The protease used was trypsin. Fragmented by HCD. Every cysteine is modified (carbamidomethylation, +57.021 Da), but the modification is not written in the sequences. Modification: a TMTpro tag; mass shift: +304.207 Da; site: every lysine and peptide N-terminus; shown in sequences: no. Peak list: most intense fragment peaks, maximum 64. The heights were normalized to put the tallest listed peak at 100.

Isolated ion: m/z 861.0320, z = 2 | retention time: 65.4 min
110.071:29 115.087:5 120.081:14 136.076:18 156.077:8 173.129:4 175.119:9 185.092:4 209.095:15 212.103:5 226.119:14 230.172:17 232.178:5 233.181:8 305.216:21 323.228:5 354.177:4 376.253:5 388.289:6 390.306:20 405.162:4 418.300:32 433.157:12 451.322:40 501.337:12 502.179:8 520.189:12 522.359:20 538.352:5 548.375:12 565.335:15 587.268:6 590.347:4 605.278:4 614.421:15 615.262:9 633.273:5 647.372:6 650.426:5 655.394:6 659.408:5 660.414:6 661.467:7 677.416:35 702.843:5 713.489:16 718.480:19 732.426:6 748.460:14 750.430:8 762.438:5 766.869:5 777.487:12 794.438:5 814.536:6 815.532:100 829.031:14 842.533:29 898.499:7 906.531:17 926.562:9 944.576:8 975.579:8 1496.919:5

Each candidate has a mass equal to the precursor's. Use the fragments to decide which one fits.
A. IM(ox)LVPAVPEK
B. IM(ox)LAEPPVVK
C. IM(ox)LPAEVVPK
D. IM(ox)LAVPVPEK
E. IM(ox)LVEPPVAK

Answer: E
Looking at matched b and y ions, we get 6 for A, 3 for B, 4 for C, 4 for D and 9 for E.

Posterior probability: 0.99
Labelled peaks: 451.32: y1 | 522.36: y2 | 718.48: y4 | 815.53: y5 | 944.58: y6 | 418.30: b1 | 565.34: b2 | 777.49: b4 | 906.53: b5 | 926.56: y6-H2O | 501.34: b2-CH4SO | 614.42: b3-CH4SO | 660.41: b3-H2O | 713.49: b4-CH4SO | 842.53: b5-CH4SO | 390.31: a1 | 650.43: a3 | 829.03: prec-CH4SO 2+ | 305.22: tag ion